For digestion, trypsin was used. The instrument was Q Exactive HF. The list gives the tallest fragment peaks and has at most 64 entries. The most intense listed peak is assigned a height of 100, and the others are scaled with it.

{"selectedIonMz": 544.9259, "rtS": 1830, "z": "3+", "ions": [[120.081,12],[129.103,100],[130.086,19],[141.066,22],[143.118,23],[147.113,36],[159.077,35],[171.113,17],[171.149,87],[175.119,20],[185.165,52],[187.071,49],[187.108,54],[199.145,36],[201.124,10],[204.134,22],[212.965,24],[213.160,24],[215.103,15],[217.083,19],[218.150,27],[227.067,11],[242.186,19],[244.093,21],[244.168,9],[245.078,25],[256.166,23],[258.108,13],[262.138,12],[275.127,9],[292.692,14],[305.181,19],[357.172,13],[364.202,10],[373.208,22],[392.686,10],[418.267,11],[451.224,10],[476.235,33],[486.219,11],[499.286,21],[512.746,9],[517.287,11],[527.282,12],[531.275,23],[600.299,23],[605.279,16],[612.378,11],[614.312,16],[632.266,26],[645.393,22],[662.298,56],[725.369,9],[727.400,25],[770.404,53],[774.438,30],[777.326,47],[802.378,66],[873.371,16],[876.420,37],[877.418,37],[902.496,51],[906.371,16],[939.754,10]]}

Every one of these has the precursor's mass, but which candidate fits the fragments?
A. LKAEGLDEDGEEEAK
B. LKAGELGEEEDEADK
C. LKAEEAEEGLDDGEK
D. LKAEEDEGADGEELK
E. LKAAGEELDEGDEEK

LKAEGLDEDGEEEAK, labeled A. Tally of matched b and y ions: 12 for A, 6 for B, 2 for C, 2 for D and 2 for E.

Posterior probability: 0.99
Labelled peaks: [(147.11, "y1+ +K"), (218.15, "y2+ +A"), (476.24, "y4+ +EE"), (605.28, "y5+ +E"), (662.30, "y6+ +G"), (777.33, "y7+ +D"), (906.37, "y8+ +E"), (242.19, "b2+ +LK"), (499.29, "b5+ +AEG"), (612.38, "b6+ +L"), (727.40, "b7+ +D"), (364.20, "b7++"), (129.10, "y1-H2O+"), (130.09, "y1-NH3+"), (201.12, "y2-NH3+"), (258.11, "AEG internal")]